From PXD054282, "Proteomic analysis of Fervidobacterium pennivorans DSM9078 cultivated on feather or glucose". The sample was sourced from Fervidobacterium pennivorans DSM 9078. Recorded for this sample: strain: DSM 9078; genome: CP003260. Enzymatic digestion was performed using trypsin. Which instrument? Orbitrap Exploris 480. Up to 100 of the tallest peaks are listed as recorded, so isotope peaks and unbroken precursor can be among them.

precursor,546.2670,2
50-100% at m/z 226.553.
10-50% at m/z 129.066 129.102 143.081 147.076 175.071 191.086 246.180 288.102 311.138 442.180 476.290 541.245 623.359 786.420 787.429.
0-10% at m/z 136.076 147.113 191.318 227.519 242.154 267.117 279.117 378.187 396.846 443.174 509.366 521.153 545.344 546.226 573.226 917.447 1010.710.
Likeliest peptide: SSMYFMVVK (99%)
PTMs: none; Theoretical neutral mass: 1090.5191 Da; Precursor error: +0.3 ppm; Intensity explained: 47%; Bonds covered: 6 of 8; From protein: Amino acid/amide ABC transporter substrate-binding protein, HAAT family (Ferpe_0633, H9UB69); Location: 365-373; Precursor neutral mass: 1090.519 Da
Peak annotations:
y1-H2O	129.102
immonium Y	136.076
a2	147.076
y1	147.113
b2	175.071
y2	246.180
b3-H2O	288.102
int FMV	378.187
int MYF	442.180
y4	476.290
int YFMV	541.245
y5	623.359
y6	786.420
y6 iso1	787.429